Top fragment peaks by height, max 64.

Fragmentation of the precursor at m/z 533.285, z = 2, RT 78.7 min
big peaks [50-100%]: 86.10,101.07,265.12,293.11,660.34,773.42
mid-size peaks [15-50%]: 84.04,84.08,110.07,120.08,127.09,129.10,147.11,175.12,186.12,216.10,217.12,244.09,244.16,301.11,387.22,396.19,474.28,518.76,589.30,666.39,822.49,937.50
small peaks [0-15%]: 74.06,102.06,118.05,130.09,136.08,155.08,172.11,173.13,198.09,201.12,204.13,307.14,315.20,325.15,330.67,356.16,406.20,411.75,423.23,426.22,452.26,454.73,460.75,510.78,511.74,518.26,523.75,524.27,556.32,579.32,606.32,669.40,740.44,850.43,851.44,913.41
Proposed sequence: (cam)-ADGVTLHAPK (75%); or AD(cam)GVTLHAPK (5%)
These differ only in where the modification sits.
Precursor neutral mass: 1064.555 Da
Peak identities (first sequence): 74.06 [Imm-T], 84.08 [Imm-K-NH3], 86.10 [Imm-L/I], 101.07 [a1], 110.07 [Imm-H], 129.10 [y1-H2O], 130.09 [y1-NH3], 147.11 [y1], 216.10 [a2], 244.09 [b2], 244.16 [y2], 301.11 [b3], 315.20 [y3], 411.75 [y8(2+)], 423.23 [internal TLHA], 452.26 [y4], 666.39 [y6], 822.49 [y8], 937.50 [y9]

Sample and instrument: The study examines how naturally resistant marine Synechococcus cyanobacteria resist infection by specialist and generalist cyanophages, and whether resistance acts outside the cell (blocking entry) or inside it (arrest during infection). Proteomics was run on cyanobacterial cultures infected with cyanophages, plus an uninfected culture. Conditions of this sample: organism: Synechococcus; treatment: cyanophage infection. Enzyme: trypsin. Note that the data were acquired on Q Exactive with HCD fragmentation.